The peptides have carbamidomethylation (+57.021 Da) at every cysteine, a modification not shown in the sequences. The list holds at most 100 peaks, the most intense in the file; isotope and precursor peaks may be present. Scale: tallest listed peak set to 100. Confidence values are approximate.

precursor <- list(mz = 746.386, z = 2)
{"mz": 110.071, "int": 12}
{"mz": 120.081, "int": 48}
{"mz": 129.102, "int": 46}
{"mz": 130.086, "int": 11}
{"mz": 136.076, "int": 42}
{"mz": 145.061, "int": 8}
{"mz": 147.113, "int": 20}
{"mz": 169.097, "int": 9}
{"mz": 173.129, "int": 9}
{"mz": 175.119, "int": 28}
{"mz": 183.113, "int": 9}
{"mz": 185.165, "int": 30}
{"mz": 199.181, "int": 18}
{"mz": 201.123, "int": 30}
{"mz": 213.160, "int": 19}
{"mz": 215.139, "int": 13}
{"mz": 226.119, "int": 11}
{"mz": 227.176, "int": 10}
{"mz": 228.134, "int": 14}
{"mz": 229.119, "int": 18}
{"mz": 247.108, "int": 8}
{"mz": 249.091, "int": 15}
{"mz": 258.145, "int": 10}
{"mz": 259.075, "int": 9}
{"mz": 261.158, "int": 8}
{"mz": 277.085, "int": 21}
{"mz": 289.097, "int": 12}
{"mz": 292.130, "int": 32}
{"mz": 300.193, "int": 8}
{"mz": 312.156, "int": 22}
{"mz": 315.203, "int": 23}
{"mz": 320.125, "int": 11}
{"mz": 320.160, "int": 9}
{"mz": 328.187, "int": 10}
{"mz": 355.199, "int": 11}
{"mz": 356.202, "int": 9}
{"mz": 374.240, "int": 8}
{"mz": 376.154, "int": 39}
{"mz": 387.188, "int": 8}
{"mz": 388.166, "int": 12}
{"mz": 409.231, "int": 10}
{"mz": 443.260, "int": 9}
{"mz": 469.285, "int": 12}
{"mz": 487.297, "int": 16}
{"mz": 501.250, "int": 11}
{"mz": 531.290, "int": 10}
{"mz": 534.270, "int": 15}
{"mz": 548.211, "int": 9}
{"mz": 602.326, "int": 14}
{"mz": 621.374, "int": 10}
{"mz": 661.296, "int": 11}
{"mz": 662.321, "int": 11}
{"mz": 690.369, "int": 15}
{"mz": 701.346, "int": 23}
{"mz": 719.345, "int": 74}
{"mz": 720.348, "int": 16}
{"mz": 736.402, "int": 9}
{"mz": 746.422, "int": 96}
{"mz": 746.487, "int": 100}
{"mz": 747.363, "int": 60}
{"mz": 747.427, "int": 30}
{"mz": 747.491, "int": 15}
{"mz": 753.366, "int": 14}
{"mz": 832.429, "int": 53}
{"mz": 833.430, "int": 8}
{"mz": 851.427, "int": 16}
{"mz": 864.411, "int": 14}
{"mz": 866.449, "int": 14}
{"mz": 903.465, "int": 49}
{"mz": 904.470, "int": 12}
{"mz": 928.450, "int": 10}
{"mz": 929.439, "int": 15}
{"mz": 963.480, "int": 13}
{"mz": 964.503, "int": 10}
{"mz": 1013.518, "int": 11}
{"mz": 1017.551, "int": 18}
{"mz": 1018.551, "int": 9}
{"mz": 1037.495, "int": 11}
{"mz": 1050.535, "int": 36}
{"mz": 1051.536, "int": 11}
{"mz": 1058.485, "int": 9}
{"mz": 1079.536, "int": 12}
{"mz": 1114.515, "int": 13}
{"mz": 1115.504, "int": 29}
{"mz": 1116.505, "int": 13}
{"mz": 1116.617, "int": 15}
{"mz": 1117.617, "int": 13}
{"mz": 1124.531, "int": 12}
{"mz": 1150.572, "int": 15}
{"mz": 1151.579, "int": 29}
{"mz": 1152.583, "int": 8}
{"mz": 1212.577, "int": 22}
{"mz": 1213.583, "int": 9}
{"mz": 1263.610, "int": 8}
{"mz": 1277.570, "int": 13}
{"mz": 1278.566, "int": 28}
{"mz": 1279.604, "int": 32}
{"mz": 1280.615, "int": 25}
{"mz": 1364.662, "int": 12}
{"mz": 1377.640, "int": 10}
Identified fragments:
129.102 → y1-H2O
130.086 → y1-NH3
147.113 → y1
249.091 → a2
258.145 → y2-H2O
259.075 → b2-H2O
277.085 → b2
312.156 → b3-CH4SO
376.154 → b3
387.188 → y3-H2O
501.250 → y4-NH3
690.369 → y6
1017.551 → y9
1018.551 → y9 M+1
1116.617 → y10
1117.617 → y10 M+1
Best hit: M[Oxidation]EVVDLVTAIEEK (prob. 99%)
Mods: oxidation on M1
Bonds covered: 5 of 12
Order not fixed by the main ion series: M1-E2, D5-V7, T8-E12

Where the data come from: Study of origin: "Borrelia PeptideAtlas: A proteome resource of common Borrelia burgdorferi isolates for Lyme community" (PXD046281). organism=Borreliella burgdorferi. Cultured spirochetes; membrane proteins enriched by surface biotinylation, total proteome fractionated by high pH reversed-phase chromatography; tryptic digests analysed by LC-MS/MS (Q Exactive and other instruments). Sample conditions: run type: fraction series; strain: B31-5A4; extract: total proteome, high pH reversed-phase fractionation; fraction: fraction 10.